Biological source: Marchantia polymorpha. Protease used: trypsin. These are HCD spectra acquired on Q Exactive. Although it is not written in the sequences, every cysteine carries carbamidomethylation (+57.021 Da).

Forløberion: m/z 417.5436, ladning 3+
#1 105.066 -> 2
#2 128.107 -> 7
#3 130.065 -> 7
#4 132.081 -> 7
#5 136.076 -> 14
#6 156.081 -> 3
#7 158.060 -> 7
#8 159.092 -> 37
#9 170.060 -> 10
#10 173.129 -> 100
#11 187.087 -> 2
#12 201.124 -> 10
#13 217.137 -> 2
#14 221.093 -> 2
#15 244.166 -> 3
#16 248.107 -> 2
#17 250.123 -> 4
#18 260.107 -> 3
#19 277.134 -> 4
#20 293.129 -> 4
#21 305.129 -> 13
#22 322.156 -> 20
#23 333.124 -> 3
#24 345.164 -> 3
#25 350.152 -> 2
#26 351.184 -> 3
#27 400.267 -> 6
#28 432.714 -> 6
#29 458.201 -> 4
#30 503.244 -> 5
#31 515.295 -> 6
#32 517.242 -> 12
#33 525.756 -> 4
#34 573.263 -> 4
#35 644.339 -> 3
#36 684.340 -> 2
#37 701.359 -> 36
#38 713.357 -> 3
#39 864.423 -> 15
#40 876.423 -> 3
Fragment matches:
y2 +PK: 244.166
y3 +R: 400.267
y4 +D: 515.295
y5 +E: 644.339
y6 +G: 701.359
y6++: 351.184
y7 +Y: 864.423
y7++: 432.714
y8++ +W: 525.756
b2 +SI: 201.124
y8-NH3++: 517.242
a2: 173.129
internal-YG: 221.093
internal-WY-CO: 322.156
internal-WY: 350.152
internal-GEDR: 458.201
immonium Y: 136.076
immonium W: 159.092
Peptide matches:
- SIWYGEDRPK [99%]
Error: -0.1 ppm
Explained intensity: 74%
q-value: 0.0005